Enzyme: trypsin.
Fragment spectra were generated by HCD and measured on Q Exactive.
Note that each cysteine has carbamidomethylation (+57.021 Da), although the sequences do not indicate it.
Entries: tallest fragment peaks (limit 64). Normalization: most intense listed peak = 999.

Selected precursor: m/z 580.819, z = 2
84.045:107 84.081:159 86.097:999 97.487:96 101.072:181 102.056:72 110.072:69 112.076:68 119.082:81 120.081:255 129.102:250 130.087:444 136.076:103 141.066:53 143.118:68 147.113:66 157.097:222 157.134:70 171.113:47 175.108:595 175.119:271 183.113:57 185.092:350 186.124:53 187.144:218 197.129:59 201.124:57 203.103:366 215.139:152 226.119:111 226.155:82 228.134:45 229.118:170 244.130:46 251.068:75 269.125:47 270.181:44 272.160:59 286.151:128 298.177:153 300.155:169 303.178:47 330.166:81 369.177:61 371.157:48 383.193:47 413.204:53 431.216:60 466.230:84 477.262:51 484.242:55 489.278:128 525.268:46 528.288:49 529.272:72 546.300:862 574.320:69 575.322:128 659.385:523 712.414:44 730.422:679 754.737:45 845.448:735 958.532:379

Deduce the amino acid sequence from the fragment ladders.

For precursor m/z 580.819 and charge 2+: neutral mass 1159.623 Da.

Start at 19.018 (water plus a proton) and follow the y series from the C-terminus:
y1 175.119: +156.101 = R
y2 303.178: +128.059 = Q
y4 489.278: +186.100 = tentatively S + V, order unknown
y5 546.300: +57.022 = G
y6 659.385: +113.085 = L/I
y7 730.422: +71.037 = A
y8 845.448: +115.026 = D
y9 958.532: +113.084 = L/I
MH+ exceeds the last y ion by 202.10, corresponding to perhaps T + T

Reading the b ions from the N-terminus, with a proton (1.007) as the start:
b2 203.103: +202.096 = tentatively A + M, or T + T, order unknown
b4 431.216: +228.113 = tentatively D + L/I, or E + V, or M + P, order unknown

These singly charged ions give only part of the sequence: (202.096 Da)LDALG(186.100 Da)QR. Read L as L or I.

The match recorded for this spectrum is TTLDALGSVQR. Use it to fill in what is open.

TT accounts for the 202.096 gap (calc. 202.095).
SV accounts for the 186.100 gap (calc. 186.100).
The whole peptide comes to 1159.620 Da, against 1159.623 measured.

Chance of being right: 99%
Fragment matches:
mz,ion
84.05,immonium Q-17
86.10,immonium L/I
101.07,immonium Q
143.12,int(LG-28)
171.11,int(LG)
175.11,a2
175.12,y1
185.09,b2-18
187.14,int(TL-28)
197.13,int(TL-18)
201.12,int(LD-28)
203.10,b2
215.14,int(TL)
226.12,int(GSV-18)
228.13,int(VQ)
229.12,int(LD)
244.13,int(GSV)
286.15,y2-17
298.18,b3-18
300.16,int(LDA)
303.18,y2
330.17,int(TLD)
413.20,b4-18
431.22,b4
484.24,b5-18
489.28,y4
528.29,y5-18
529.27,y5-17
546.30,y5
659.39,y6
712.41,y7-18
730.42,y7
845.45,y8
958.53,y9